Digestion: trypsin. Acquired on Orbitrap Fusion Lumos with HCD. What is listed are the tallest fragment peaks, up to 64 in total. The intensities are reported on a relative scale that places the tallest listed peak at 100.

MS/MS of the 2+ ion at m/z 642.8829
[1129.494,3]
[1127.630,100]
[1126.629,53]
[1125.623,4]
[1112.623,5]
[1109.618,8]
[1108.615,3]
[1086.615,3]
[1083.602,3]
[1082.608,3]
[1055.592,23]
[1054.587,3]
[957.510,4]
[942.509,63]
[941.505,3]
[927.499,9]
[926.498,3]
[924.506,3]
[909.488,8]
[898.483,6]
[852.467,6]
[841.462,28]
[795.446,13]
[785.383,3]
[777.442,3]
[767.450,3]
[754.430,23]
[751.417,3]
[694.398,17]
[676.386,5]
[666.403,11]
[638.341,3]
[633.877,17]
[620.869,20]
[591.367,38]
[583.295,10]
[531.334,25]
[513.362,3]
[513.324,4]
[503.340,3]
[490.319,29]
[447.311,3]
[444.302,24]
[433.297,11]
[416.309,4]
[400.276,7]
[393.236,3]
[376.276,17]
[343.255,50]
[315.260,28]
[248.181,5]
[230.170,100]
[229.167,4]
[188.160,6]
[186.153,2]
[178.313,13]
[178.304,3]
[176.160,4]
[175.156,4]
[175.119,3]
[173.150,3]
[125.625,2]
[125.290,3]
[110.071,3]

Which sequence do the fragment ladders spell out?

Since the precursor at m/z 642.8829 has charge 2+, its neutral mass is 1283.751 Da.

In the y series, reading runs from the C-terminus and begins at water plus a proton (19.018):
y1 376.276: +357.258 = K(+229.16)
y2 433.297: +57.021 = G
y3 490.319: +57.022 = G
y4 591.367: +101.048 = T
y5 754.430: +163.063 = Y
y6 841.462: +87.032 = S
y7 942.509: +101.047 = T
Interval from the last y ion to the full peptide (MH+): 342.25 = L/I with the terminal +229.16

Starting from a proton (1.007), the b series reads from the N-terminus:
b1 343.255: +342.248 = L/I with the terminal +229.16
b2 444.302: +101.047 = T
b3 531.334: +87.032 = S
b4 694.398: +163.064 = Y
b5 795.446: +101.048 = T
b6 852.467: +57.021 = G
b7 909.488: +57.021 = G
End of the b ladder to MH+ - H2O: 357.26 = K(+229.16)

Peptide matched to the spectrum: [+229.1629]-LTSYTGGK[+229.1629], computed mass 1283.749 Da. Caveat: nothing in these steps tells L from I.

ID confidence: confident
Annotation: y1 at 376.276, y2 at 433.297, y3 at 490.319, y4 at 591.367, y5 at 754.430, y6 at 841.462, y7 at 942.509, b1 at 343.255, b2 at 444.302, b3 at 531.334, b4 at 694.398, b5 at 795.446, b6 at 852.467, b7 at 909.488, y7-H2O at 924.506, b3-H2O at 513.324, b4-H2O at 676.386, b5-H2O at 777.442, a1 at 315.260, a2 at 416.309, a3 at 503.340, a4 at 666.403, a5 at 767.450, prec-H2O++ at 633.877, whole tag at 230.170